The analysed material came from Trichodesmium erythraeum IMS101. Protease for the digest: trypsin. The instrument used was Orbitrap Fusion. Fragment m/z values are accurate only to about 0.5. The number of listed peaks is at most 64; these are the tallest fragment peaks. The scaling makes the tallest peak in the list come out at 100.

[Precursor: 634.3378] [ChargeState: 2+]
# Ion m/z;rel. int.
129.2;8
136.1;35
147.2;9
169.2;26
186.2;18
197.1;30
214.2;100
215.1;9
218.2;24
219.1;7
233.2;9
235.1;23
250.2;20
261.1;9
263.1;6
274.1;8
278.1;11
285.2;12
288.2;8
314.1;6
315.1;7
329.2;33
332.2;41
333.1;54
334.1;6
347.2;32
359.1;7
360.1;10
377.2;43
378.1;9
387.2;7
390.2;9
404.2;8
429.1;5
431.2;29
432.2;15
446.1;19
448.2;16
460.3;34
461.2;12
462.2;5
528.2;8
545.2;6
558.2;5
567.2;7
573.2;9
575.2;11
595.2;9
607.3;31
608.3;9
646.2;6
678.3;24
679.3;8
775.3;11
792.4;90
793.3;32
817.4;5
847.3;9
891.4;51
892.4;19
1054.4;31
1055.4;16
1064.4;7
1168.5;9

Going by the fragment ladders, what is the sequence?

At charge 2+, a precursor m/z of 634.3378 gives a neutral mass of 1266.661 Da.

Beginning at water plus a proton (19.018), read the y ions from the C-terminus:
y1 147.2: +128.2 = K/Q
y2 218.2: +71.0 = A
y3 347.2: +129.0 = E
y4 460.3: +113.1 = L/I
y5 607.3: +147.0 = F
y6 678.3: +71.0 = A
y7 792.4: +114.1 = N
y8 891.4: +99.0 = V
y9 1054.4: +163.0 = Y
y10 1168.5: +114.1 = N
From the final y ion to the whole peptide (MH+): 99.2 = V

With a proton (1.007) as the starting point, the b ladder from the N-terminus reads:
b2 214.2: +213.2 = a gap that fits G + R, or N + V (order open)
b3 377.2: +163.0 = Y

Peptide matched to the spectrum: VNYVNAFIEAK, computed mass 1266.661 Da. The ladders do not distinguish L from I or K from Q.

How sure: 0.99
Annotation: [(147.2, "y1"), (218.2, "y2"), (347.2, "y3"), (460.3, "y4"), (607.3, "y5"), (678.3, "y6"), (792.4, "y7"), (891.4, "y8"), (446.1, "y8 2+"), (1054.4, "y9"), (528.2, "y9 2+"), (1168.5, "y10"), (214.2, "b2"), (377.2, "b3"), (129.2, "y1-H2O"), (775.3, "y7-NH3"), (197.1, "b2-NH3"), (359.1, "b3-H2O"), (360.1, "b3-NH3"), (573.2, "b5-NH3"), (186.2, "a2"), (448.2, "a4"), (136.1, "imm. Y"), (378.1, "b3 isotope"), (461.2, "y4 isotope"), (608.3, "y5 isotope"), (679.3, "y6 isotope"), (793.3, "y7 isotope"), (892.4, "y8 isotope"), (1055.4, "y9 isotope")]